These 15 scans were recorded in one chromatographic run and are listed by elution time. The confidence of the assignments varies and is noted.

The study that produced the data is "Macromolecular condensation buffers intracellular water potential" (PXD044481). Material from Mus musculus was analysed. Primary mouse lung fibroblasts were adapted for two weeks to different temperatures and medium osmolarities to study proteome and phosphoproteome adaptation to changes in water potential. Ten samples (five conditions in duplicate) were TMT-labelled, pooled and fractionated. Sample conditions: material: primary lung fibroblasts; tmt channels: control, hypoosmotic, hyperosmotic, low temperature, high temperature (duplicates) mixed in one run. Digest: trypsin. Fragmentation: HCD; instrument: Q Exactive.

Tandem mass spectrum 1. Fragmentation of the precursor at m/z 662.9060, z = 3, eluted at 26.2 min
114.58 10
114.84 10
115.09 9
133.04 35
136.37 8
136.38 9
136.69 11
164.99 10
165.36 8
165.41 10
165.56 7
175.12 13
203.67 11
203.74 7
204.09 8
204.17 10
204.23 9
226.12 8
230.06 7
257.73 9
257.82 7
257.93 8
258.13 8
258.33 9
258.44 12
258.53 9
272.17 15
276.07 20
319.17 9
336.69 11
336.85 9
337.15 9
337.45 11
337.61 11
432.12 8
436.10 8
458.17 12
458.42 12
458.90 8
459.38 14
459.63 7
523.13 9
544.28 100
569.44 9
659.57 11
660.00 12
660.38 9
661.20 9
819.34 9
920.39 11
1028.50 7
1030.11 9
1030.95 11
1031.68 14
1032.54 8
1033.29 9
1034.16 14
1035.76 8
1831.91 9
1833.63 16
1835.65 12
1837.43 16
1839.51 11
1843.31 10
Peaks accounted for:
a1: 133.04
y1: 175.12
b2: 276.07
y3: 319.17
b3: 436.10
b4: 523.13
y5: 544.28
y7: 819.34
y8: 920.39
Best candidate: C(+57.02)DC(+57.02)SPC(+57.02)GTETC(+57.02)DPQSGR (prob. 0.99)
Calculated monoisotopic mass: 1985.6972 Da; Protein match: Laminin subunit alpha-5 (Lama5, Q61001); Organism: Mus musculus

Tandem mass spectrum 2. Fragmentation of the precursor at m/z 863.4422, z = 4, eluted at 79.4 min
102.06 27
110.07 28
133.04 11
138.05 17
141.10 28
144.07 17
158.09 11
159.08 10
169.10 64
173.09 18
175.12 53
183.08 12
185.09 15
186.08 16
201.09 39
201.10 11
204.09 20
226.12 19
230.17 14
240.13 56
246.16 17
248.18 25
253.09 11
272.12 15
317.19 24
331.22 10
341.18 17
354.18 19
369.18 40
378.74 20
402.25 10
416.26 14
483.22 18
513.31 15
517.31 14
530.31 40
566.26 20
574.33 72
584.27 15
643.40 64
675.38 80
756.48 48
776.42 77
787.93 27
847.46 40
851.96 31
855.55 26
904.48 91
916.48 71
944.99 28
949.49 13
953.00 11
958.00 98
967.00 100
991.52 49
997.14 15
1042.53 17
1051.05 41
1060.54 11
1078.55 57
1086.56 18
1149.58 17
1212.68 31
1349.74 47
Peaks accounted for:
immonium E: 102.06
immonium H: 110.07
internal-PA-CO: 141.10
y1-NH3: 158.09
internal-AS: 159.08
internal-PA: 169.10
internal-AT: 173.09
y1: 175.12
internal-AE-H2O: 183.08
internal-AE: 201.09
internal-PQ: 226.12
cleaved tag: 230.17
internal-PAA: 240.13
y2: 246.16
internal-AAE: 272.12
y3: 317.19
b1: 331.22
internal-TPAA: 341.18
internal-PQQ: 354.18
internal-PAAE: 369.18
b2: 402.25
y4: 416.26
internal-PQQE: 483.22
y5: 517.31
b3: 530.31
y6: 574.33
internal-PQQET: 584.27
b4: 643.40
y7: 675.38
b5: 756.48
y8: 776.42
b12^2+: 787.93
y9: 847.46
b13^2+: 851.96
b6: 855.55
y10: 904.48
b14^2+: 916.48
b15-H2O^2+: 958.00
b15^2+: 967.00
y11: 991.52
b17-NH3^2+: 1042.53
b17^2+: 1051.05
y12-H2O: 1060.54
y12: 1078.55
b18^2+: 1086.56
y13: 1149.58
b9: 1212.68
b10: 1349.74
Best candidate: (+229.16)-TAQIIVNNEHPQQETPAAEASSGATTGTVAAR as its M+1 isotope (prob. 0.99)
Calculated monoisotopic mass: 3448.7385 Da; Protein match: EGF-containing fibulin-like extracellular matrix protein 1 (Efemp1, Q8BPB5); Organism: Mus musculus

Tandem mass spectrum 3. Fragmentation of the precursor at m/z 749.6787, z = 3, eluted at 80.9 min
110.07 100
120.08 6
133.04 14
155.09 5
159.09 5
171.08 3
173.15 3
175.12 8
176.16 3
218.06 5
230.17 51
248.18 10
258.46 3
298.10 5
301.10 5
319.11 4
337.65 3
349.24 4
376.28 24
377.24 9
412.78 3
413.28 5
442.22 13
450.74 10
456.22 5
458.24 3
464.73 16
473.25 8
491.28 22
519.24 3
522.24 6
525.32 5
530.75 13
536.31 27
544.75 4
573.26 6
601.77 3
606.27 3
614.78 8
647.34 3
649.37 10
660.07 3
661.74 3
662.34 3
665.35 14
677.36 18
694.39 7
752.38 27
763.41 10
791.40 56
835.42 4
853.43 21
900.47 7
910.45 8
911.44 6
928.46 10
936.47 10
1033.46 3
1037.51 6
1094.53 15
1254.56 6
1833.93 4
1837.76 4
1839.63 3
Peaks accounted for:
immonium H: 110.07
immonium F: 120.08
immonium C(cam): 133.04
immonium W: 159.09
internal-C(+57.02)G: 218.06
cleaved tag: 230.17
internal-HC(+57.02): 298.10
internal-C(+57.02)GT-H2O: 301.10
internal-C(+57.02)GT: 319.11
a1: 349.24
y1: 376.28
b1: 377.24
b5-NH3^2+: 456.22
b5^2+: 464.73
b2: 491.28
y2: 536.31
b6^2+: 544.75
b7^2+: 573.26
b8-H2O^2+: 614.78
y3-H2O: 647.34
a3: 649.37
y3: 665.35
b3: 677.36
y4: 752.38
a4: 763.41
b4: 791.40
y5-H2O: 835.42
y5: 853.43
a5: 900.47
b5-H2O: 910.45
b5-NH3: 911.44
b5: 928.46
y6-CH4SO: 936.47
y7-CH4SO: 1037.51
y8-CH4SO: 1094.53
y9-CH4SO: 1254.56
Best candidate: (+229.16)-FNWNHC(+57.02)GTM(+15.99)TSEC(+57.02)K(+229.16) as its M+1 isotope (prob. 0.99)
Calculated monoisotopic mass: 2245.0120 Da; Protein match: Folate receptor alpha (Folr1, P35846); Organism: Mus musculus

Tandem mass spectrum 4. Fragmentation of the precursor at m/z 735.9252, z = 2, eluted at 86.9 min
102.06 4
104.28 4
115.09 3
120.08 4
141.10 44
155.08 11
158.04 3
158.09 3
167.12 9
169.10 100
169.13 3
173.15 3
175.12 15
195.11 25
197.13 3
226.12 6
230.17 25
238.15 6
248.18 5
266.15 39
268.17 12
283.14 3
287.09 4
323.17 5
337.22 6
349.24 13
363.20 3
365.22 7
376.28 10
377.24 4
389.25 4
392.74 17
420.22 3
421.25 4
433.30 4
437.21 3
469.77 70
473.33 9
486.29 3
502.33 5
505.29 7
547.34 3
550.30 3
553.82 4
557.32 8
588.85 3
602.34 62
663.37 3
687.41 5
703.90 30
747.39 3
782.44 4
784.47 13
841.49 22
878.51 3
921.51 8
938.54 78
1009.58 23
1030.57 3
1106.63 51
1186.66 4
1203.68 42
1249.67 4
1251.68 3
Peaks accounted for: -
Best candidate: unknown

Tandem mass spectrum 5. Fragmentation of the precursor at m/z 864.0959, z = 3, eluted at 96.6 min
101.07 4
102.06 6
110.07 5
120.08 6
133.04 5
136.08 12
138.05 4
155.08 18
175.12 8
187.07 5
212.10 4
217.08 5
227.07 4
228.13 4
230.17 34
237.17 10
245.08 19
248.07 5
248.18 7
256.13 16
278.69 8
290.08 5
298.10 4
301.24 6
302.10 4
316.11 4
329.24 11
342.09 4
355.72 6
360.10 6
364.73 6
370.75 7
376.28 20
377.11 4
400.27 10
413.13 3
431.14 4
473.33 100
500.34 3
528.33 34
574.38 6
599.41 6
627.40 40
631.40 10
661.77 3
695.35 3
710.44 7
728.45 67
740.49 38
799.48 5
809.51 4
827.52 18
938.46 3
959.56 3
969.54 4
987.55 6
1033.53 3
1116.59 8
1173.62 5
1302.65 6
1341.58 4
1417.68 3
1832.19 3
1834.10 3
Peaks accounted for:
immonium Q: 101.07
immonium E: 102.06
immonium C(cam): 133.04
internal-PG: 155.08
internal-EG: 187.07
internal-ED-CO: 217.08
internal-ED-H2O: 227.07
internal-QV: 228.13
cleaved tag: 230.17
y2^2+: 237.17
internal-ED: 245.08
internal-SC(+57.02): 248.07
internal-PGT: 256.13
y3-H2O^2+: 278.69
internal-C(+57.02)E: 290.08
internal-EGE-H2O: 298.10
a1: 301.24
internal-GED: 302.10
internal-EGE: 316.11
b1: 329.24
internal-DED-H2O: 342.09
y5-H2O^2+: 355.72
internal-DED: 360.10
y5^2+: 364.73
y1: 376.28
internal-SC(+57.02)E: 377.11
b2: 400.27
internal-EGED: 431.14
y2: 473.33
a3: 500.34
b3: 528.33
y3: 574.38
a4: 599.41
b4: 627.40
y4: 631.40
y5-H2O: 710.44
y5: 728.45
b5: 740.49
y6: 799.48
b6-H2O: 809.51
b6: 827.52
a7: 959.56
b7-H2O: 969.54
b7: 987.55
b8: 1116.59
b9: 1173.62
b10: 1302.65
b11: 1417.68
Best candidate: (+229.16)-VAQVLSC(+57.02)EGEDEDEAPGTPK(+229.16) as its M+1 isotope (prob. 0.99)
Calculated monoisotopic mass: 2588.2682 Da; Protein match: DNA ligase 1 (Lig1, P37913); Organism: Mus musculus

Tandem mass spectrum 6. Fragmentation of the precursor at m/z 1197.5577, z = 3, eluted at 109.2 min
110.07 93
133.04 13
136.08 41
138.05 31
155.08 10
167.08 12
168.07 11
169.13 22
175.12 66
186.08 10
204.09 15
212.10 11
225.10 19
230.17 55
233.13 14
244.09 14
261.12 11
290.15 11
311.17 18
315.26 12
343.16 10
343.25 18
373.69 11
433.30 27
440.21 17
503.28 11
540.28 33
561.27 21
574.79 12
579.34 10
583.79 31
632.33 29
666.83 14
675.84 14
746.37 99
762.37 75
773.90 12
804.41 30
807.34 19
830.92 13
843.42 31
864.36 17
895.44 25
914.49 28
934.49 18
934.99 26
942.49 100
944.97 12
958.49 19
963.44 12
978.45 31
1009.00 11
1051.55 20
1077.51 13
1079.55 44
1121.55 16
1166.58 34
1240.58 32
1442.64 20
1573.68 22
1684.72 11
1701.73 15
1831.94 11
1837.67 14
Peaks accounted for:
immonium H: 110.07
immonium C(cam): 133.04
immonium Y: 136.08
y1: 175.12
internal-NP: 212.10
internal-HS: 225.10
cleaved tag: 230.17
internal-EN: 244.09
y2: 290.15
internal-NPV: 311.17
a1: 315.26
internal-VNE: 343.16
b1: 343.25
internal-ENPV: 440.21
b2: 503.28
b7^2+: 540.28
b8-H2O^2+: 574.79
b8^2+: 583.79
b3: 632.33
b10-H2O^2+: 666.83
b10^2+: 675.84
b4: 746.37
y7: 762.37
b12^2+: 773.90
b13^2+: 830.92
b5: 843.42
b14^2+: 895.44
a6: 914.49
b6: 942.49
b15^2+: 944.97
y9: 978.45
b16^2+: 1009.00
a7: 1051.55
y10: 1077.51
b7: 1079.55
b8: 1166.58
y11: 1240.58
y13: 1442.64
y14: 1573.68
y15-NH3: 1684.72
y15: 1701.73
Best candidate: (+229.16)-IC(+57.02)ENPVHSPSPVNEVQMSDYVTDGNTVTDR as its M+1 isotope (prob. 0.99)
Calculated monoisotopic mass: 3588.6664 Da; Protein match: Tissue factor pathway inhibitor (Tfpi, O54819); Organism: Mus musculus

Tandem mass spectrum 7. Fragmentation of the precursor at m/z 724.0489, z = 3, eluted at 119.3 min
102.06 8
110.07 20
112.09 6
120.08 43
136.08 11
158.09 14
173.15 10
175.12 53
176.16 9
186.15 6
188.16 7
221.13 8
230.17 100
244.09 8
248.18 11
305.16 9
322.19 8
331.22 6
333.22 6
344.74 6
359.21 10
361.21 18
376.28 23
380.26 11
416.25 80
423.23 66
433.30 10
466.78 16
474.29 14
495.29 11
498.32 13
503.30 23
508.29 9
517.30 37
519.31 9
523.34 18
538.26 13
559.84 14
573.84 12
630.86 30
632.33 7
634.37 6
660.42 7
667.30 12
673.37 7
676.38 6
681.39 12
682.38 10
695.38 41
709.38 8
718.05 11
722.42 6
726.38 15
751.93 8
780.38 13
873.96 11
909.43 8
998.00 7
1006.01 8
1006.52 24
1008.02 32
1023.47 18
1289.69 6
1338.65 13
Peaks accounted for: -
Best candidate: not identified

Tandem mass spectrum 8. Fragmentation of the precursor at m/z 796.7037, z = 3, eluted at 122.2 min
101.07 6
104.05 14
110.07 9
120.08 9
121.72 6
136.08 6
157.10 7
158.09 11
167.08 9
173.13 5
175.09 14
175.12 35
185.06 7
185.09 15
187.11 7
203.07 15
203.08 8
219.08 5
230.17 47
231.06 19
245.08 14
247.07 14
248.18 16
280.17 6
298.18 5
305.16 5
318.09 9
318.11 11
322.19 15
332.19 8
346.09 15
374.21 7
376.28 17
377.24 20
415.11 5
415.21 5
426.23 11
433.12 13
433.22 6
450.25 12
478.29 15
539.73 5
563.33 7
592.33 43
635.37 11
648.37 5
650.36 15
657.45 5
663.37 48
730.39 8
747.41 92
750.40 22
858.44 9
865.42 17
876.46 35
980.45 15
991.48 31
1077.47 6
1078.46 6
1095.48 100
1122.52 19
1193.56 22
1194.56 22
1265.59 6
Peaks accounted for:
immonium Q: 101.07
immonium M: 104.05
immonium F: 120.08
internal-PS-CO: 157.10
y1-NH3: 158.09
internal-PS-H2O: 167.08
internal-AM-CO: 175.09
y1: 175.12
internal-SD-H2O: 185.06
internal-PS: 185.09
internal-SD: 203.07
internal-AM: 203.08
internal-MD-CO: 219.08
cleaved tag: 230.17
internal-DD: 231.06
internal-DE: 245.08
internal-MD: 247.07
internal-PSL-H2O: 280.17
internal-PSL: 298.18
y2-NH3: 305.16
internal-SDD: 318.09
internal-AMD: 318.11
y2: 322.19
internal-DDD: 346.09
y6^2+: 374.21
b1: 377.24
internal-PSLQ: 426.23
internal-SDDD: 433.12
y3-NH3: 433.22
y3: 450.25
b2: 478.29
y4: 563.33
b3: 592.33
a4: 635.37
y5: 650.36
b4: 663.37
y6-NH3: 730.39
y6: 747.41
b5: 750.40
y7-H2O: 858.44
b6: 865.42
y7: 876.46
b7: 980.45
y8: 991.48
b8-H2O: 1077.47
b8-NH3: 1078.46
b8: 1095.48
y9: 1122.52
y10: 1193.56
y10 isotope: 1194.56
b10: 1265.59
Best candidate: (+229.16)-FTNASDDDVAMDEPSLQFR as its M+1 isotope (prob. 0.99)
Calculated monoisotopic mass: 2386.0950 Da; Protein match: FERM domain-containing protein 8 (Frmd8, Q3UFK8); Organism: Mus musculus

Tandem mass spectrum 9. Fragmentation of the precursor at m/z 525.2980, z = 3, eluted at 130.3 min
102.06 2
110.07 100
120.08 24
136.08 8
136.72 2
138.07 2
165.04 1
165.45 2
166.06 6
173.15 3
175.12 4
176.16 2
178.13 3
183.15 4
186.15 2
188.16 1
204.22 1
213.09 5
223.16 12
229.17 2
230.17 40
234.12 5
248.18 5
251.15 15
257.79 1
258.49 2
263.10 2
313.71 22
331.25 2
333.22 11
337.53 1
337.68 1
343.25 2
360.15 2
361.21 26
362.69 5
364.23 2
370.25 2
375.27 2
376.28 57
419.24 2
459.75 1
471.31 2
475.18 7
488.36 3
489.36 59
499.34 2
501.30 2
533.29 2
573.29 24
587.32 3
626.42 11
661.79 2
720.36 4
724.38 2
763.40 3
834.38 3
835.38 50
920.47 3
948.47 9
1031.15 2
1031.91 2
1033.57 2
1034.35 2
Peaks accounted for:
immonium H: 110.07
immonium F: 120.08
internal-PD: 213.09
internal-LH-CO: 223.16
cleaved tag: 230.17
internal-LH: 251.15
internal-DF: 263.10
y3^2+: 313.71
a1: 333.22
internal-PDF: 360.15
b1: 361.21
internal-LHL: 364.23
y4^2+: 370.25
y1: 376.28
internal-PDFD: 475.18
y2: 489.36
y6^2+: 501.30
b3: 573.29
y3: 626.42
b4: 720.36
b5: 835.38
a6: 920.47
b6: 948.47
Best candidate: (+229.16)-MPDFDLHLK(+229.16) (prob. 0.99)
Calculated monoisotopic mass: 1572.8740 Da; Protein match: AHNAK nucleoprotein (Ahnak, E9Q616); Organism: Mus musculus

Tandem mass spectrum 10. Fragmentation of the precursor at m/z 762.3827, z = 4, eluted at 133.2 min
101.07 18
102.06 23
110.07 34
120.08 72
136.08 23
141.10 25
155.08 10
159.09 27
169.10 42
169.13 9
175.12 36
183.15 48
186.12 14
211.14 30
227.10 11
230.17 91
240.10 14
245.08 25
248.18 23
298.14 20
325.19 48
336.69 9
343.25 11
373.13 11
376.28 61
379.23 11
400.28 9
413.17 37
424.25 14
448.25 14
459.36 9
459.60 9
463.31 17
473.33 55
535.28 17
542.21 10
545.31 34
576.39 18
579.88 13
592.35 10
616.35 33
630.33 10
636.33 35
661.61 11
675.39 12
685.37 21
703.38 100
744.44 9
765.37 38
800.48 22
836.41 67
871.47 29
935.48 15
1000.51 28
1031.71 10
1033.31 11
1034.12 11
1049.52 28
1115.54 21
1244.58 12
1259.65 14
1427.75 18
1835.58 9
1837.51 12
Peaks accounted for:
immonium Q: 101.07
immonium E: 102.06
immonium F: 120.08
internal-PA-CO: 141.10
internal-PA: 169.10
y1: 175.12
internal-PL-CO: 183.15
internal-PL: 211.14
cleaved tag: 230.17
internal-ED: 245.08
internal-PAE: 298.14
internal-PLN: 325.19
b1: 343.25
internal-DEQ: 373.13
internal-PAPL: 379.23
internal-PAED: 413.17
internal-PLNV: 424.25
y4: 448.25
y5: 535.28
internal-PAEDE: 542.21
b3: 545.31
internal-PAPLNV: 592.35
b4: 616.35
y12^2+: 630.33
y6: 636.33
a5: 675.39
b5-H2O: 685.37
b5: 703.38
y7: 765.37
y8: 836.41
b7: 871.47
y9: 935.48
b8: 1000.51
y10: 1049.52
b9: 1115.54
b10: 1244.58
y12: 1259.65
y14: 1427.75
Best candidate: (+229.16)-LSDASPAEDEQFVPAPLNVAETSSSVR as its M+1 isotope (prob. 0.80); else (+229.16)-LSDASPAEDEQ(+0.98)FVPAPLNVAETSSSVR (prob. 0.20)
Protein match: Kinectin (Ktn1, Q61595); Organism: Mus musculus

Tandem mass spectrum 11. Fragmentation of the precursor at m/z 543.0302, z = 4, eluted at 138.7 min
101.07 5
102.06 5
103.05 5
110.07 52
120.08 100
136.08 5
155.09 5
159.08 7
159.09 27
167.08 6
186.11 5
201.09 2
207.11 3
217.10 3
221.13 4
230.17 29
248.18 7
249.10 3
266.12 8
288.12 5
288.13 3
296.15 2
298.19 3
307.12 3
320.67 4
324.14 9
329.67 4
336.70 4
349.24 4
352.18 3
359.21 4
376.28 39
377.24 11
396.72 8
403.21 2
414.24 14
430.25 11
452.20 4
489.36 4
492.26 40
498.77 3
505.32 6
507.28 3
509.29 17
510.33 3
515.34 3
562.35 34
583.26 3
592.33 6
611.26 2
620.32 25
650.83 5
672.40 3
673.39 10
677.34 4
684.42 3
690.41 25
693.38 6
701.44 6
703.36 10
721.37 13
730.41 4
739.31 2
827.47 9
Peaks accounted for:
immonium Q: 101.07
immonium E: 102.06
immonium H: 110.07
immonium F: 120.08
internal-SA: 159.08
immonium W: 159.09
internal-AE: 201.09
cleaved tag: 230.17
internal-HQ: 266.12
internal-SAE: 288.12
internal-WH-CO: 296.15
internal-WH: 324.14
a1: 349.24
y1: 376.28
b1: 377.24
y4^2+: 414.24
internal-WHQ: 452.20
b2: 492.26
y5-NH3^2+: 498.77
y5^2+: 507.28
y2: 562.35
a3: 592.33
b3: 620.32
y8^2+: 650.83
y3-H2O: 672.40
y3-NH3: 673.39
y3: 690.41
a4: 693.38
b4-H2O: 703.36
b4: 721.37
y4: 827.47
Best candidate: (+229.16)-FDQTFSAEWHQWK(+229.16) as its M+1 isotope (prob. 0.99)
Calculated monoisotopic mass: 2167.0893 Da; Protein match: Procathepsin L (Ctsl, P06797); Organism: Mus musculus

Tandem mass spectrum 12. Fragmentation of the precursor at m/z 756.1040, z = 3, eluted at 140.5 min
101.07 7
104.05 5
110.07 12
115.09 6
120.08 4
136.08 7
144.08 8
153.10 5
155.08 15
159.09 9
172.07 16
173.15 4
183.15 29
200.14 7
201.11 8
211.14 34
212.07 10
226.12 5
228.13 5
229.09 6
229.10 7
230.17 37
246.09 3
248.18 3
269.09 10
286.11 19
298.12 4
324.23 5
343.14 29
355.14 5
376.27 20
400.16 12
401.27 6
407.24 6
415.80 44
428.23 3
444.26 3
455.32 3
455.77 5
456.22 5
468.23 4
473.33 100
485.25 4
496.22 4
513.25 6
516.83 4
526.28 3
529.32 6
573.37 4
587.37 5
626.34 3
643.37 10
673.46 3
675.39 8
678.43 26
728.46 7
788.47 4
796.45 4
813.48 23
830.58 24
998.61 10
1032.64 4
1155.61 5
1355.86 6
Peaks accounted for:
immonium Y: 136.08
cleaved tag: 230.17
y1: 376.27
y3^2+: 415.80
y5^2+: 516.83
b3: 529.32
y6^2+: 573.37
y3: 830.58
y5: 1032.64
Best candidate: (+229.16)-EVAEAYEVLSDPK(+229.16)K(+229.16) as its M+1 isotope (prob. 0.50)

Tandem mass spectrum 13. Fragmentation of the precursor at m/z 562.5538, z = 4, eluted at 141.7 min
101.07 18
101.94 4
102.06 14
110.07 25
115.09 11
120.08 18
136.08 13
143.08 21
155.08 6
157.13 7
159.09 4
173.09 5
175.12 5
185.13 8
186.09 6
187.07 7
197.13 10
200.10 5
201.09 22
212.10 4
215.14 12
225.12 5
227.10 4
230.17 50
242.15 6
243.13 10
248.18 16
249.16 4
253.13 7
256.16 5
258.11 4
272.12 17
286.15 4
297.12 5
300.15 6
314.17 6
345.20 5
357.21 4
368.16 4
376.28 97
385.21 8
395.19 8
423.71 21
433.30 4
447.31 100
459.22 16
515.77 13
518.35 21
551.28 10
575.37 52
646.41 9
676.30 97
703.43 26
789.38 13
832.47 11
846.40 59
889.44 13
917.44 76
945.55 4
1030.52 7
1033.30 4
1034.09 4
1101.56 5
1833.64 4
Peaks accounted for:
immonium E: 102.06
internal-AA-CO: 115.09
internal-AA: 143.08
internal-AL-CO: 157.13
internal-AE-CO: 173.09
internal-AL: 185.13
internal-GAG: 186.09
internal-EG: 187.07
internal-AGA: 200.10
internal-AE: 201.09
internal-EI-CO: 215.14
internal-EI-H2O: 225.12
cleaved tag: 230.17
internal-LGA: 242.15
internal-EI: 243.13
internal-ALA: 256.16
internal-EGA: 258.11
internal-AAE: 272.12
internal-IEG: 300.15
internal-AEI: 314.17
b1: 345.20
y1: 376.28
internal-LAAE: 385.21
y2: 447.31
y3: 518.35
y4: 575.37
y5: 646.41
b4: 676.30
y6: 703.43
b5: 789.38
y7: 832.47
b6: 846.40
a7: 889.44
b7: 917.44
y8: 945.55
b8: 1030.52
b9: 1101.56
Best candidate: (+229.16)-DDTDLGALAAEIEGAGAAK(+229.16) as its M+1 isotope (prob. 0.99)
Calculated monoisotopic mass: 2245.1844 Da; Protein match: Eukaryotic translation initiation factor 5B (Eif5b, Q05D44); Organism: Mus musculus

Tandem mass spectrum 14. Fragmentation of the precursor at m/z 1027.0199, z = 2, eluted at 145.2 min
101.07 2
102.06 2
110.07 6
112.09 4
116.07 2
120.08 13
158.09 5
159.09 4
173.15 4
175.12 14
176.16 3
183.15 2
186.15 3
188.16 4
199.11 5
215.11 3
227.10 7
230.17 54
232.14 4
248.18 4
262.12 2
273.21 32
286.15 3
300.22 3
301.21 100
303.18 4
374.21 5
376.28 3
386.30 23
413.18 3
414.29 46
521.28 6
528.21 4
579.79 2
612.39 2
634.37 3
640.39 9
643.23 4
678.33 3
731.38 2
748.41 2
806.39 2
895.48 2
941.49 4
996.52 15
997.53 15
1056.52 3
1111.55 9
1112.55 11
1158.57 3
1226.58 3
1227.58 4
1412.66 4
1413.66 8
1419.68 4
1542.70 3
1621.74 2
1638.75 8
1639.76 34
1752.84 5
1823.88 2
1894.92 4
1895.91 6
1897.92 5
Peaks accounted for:
immonium E: 102.06
immonium R-NH3: 112.09
immonium F: 120.08
y1-NH3: 158.09
immonium W: 159.09
y1: 175.12
internal-PE-CO: 199.11
y2-NH3: 215.11
internal-PE: 227.10
cleaved tag: 230.17
y2: 232.14
internal-FN: 262.12
a1: 273.21
y3-NH3: 286.15
b1: 301.21
y3: 303.18
y4: 374.21
a2: 386.30
internal-PEW: 413.18
b2: 414.29
y5: 521.28
internal-PEWD: 528.21
a4: 612.39
y6: 634.37
b4: 640.39
internal-PEWDD: 643.23
y7-NH3: 731.38
y7: 748.41
y8: 895.48
b6: 941.49
y9: 996.52
y9 isotope: 997.53
b7: 1056.52
y10: 1111.55
y10 isotope: 1112.55
y11: 1226.58
y11 isotope: 1227.58
y12: 1412.66
y12 isotope: 1413.66
y14: 1638.75
y14 isotope: 1639.76
Best candidate: (+229.16)-ALPEWDDTFNIFAAGR as its M+1 isotope (prob. 0.99)
Calculated monoisotopic mass: 2051.0315 Da; Protein match: Rab11 family-interacting protein 5 (Rab11fip5, Q6ZQ33); Organism: Mus musculus

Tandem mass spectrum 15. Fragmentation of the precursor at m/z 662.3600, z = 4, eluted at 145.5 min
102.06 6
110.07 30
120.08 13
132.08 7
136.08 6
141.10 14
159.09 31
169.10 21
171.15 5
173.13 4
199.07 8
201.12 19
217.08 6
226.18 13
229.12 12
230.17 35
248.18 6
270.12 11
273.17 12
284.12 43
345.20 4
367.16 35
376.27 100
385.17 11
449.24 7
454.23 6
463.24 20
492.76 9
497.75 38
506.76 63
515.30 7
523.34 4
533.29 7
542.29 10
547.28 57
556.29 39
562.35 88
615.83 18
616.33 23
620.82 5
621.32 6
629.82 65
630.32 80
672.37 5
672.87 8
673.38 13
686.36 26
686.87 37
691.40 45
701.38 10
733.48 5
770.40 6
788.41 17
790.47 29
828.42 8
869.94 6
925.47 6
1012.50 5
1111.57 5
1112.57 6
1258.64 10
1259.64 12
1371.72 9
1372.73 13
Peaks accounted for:
immonium E: 102.06
immonium H: 110.07
immonium F: 120.08
internal-PA-CO: 141.10
immonium W: 159.09
internal-PA: 169.10
internal-TV-CO: 173.13
internal-DT-H2O: 199.07
internal-TV: 201.12
internal-DT: 217.08
internal-VE: 229.12
cleaved tag: 230.17
y2-NH3^2+: 273.17
internal-PAD: 284.12
b1: 345.20
y1: 376.27
internal-PADT: 385.17
b6-H2O^2+: 454.23
b6^2+: 463.24
b7-H2O^2+: 497.75
b7^2+: 506.76
b3: 515.30
y16^4+: 533.29
b8-H2O^2+: 547.28
b8^2+: 556.29
y2: 562.35
b9-H2O^2+: 620.82
b9-H2O^2+ isotope: 621.32
b9^2+: 629.82
b9^2+ isotope: 630.32
y3-H2O: 673.38
b10^2+: 686.36
b10^2+ isotope: 686.87
y3: 691.40
b4: 701.38
b12^2+: 770.40
b5: 788.41
y4: 790.47
b6: 925.47
b7: 1012.50
b8: 1111.57
b8 isotope: 1112.57
b9: 1258.64
b9 isotope: 1259.64
b10: 1371.72
b10 isotope: 1372.73
Best candidate: (+229.16)-DGLWSHSVFLPADTVVEWK(+229.16) as its M+2 isotope (prob. 0.99)
Calculated monoisotopic mass: 2643.4103 Da; Protein match: Starch-binding domain-containing protein 1 (Stbd1, Q8C7E7); Organism: Mus musculus